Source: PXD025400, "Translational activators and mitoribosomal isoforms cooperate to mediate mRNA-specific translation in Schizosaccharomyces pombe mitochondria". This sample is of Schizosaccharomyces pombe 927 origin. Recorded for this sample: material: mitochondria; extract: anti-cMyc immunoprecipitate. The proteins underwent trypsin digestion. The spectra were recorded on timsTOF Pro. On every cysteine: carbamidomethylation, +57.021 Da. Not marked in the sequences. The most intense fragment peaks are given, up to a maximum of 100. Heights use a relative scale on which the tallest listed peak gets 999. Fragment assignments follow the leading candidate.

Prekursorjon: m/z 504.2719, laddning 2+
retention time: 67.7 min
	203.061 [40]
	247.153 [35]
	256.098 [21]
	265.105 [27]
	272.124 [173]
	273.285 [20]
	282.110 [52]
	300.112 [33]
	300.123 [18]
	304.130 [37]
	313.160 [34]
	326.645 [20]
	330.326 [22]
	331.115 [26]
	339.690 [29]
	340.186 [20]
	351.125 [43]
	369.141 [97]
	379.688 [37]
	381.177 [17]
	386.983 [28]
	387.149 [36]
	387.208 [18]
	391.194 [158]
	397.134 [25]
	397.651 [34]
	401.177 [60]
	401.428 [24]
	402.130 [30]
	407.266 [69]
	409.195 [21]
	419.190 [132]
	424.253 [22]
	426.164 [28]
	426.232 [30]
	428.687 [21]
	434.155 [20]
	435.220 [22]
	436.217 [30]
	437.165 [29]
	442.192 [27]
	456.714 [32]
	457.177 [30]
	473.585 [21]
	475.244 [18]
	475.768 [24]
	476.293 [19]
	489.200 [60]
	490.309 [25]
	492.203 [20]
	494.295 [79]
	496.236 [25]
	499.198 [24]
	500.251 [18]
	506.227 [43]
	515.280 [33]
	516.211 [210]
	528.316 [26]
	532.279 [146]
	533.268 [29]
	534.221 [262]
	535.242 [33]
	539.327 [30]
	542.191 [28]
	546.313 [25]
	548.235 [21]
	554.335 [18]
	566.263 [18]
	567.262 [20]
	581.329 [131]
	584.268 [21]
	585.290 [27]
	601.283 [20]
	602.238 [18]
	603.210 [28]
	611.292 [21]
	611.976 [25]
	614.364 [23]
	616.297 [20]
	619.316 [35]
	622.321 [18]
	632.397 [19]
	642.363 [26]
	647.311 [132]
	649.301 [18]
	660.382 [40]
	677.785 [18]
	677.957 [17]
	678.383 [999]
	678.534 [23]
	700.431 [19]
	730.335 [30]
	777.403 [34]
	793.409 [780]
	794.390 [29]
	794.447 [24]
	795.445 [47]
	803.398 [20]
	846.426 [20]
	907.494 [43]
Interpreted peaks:
y6 678.383
y7 793.409
int. PSS 272.124
int. PSSFI 532.279
int. PSSF 419.190
y5 581.329
y4 494.295
y3 407.266
int. DPSS 387.149
b7-18 730.335
b5-18 496.236
b6 601.283
Best match: TIDPSSFIK
Confidence: confident, 99%
Molecular formula: C46H74N10O15 | Calculated mass: 1006.5335 Da | Precursor error: -4.2 ppm | Bond coverage: 5 of 8 | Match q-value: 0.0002 | Protein match: Probable ubiquitin carboxyl-terminal hydrolase 12 (ubp12, O60079) | Protein positions: 232-240 | Taxon: Schizosaccharomyces pombe